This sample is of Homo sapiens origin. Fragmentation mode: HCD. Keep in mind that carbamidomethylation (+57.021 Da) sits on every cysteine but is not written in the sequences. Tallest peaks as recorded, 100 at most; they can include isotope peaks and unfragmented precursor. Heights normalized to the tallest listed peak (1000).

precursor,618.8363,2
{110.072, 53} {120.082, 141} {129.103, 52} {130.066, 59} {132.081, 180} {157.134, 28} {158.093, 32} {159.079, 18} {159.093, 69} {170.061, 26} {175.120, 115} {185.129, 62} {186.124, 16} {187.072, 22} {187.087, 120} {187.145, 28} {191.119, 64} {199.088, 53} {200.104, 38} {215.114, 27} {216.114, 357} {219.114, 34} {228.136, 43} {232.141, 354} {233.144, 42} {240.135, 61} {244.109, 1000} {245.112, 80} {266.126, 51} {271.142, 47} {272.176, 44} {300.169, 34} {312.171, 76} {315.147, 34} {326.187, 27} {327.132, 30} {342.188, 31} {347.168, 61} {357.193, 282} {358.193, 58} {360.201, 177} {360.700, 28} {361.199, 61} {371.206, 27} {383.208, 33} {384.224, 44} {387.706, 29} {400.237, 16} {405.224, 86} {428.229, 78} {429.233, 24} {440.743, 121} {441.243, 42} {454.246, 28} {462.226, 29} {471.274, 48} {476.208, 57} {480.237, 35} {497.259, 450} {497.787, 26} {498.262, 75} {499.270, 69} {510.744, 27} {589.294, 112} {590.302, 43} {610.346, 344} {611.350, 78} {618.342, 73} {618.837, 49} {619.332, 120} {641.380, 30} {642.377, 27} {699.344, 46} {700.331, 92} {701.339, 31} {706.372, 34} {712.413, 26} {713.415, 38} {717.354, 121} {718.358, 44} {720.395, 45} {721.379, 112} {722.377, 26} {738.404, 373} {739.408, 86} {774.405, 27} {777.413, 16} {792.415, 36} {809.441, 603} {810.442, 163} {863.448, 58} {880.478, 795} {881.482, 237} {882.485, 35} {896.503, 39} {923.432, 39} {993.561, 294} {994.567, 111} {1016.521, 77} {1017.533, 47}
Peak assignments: 175.120 = y1 | 232.141 = y2 | 360.201 = y3 | 497.259 = y4 | 610.346 = y5 | 738.404 = y6 | 809.441 = y7 | 405.224 = y7^2 | 880.478 = y8 | 440.743 = y8^2 | 993.561 = y9 | 244.109 = b2 | 357.193 = b3 | 428.229 = b4 | 158.093 = y1-NH3 | 215.114 = y2-NH3 | 342.188 = y3-H2O | 480.237 = y4-NH3 | 721.379 = y6-NH3 | 792.415 = y7-NH3 | 863.448 = y8-NH3 | 216.114 = a2 | 400.237 = a4 | 618.837 = prec^2 | 157.134 = int LA-CO | 185.129 = int LA | 200.104 = int AQ | 266.126 = int HQ | 271.142 = int AAQ | 272.176 = int WL-CO | 300.169 = int WL | 384.224 = int LAAQ | 110.072 = immonium H | 159.093 = immonium W | 233.144 = y2 M+1 | 245.112 = b2 M+1 | 429.233 = b4 M+1 | 441.243 = y8^2 M+1 | 498.262 = y4 M+1 | 611.350 = y5 M+1 | 722.377 = y6-NH3 M+1 | 739.408 = y6 M+1 | 810.442 = y7 M+1 | 881.482 = y8 M+1 | 882.485 = y8 M+2 | 994.567 = y9 M+1
Candidate: GWLAAQLHQGR (99%)
Mods: none; Chemical formula: C55H85N19O14; Explained intensity: 72%; Bond coverage: 9 of 10; Protein match: Transforming growth factor beta activator LRRC32 (LRRC32, Q14392); Protein positions: 579-589; Taxon: Homo sapiens; Neutral mass: 1235.658 Da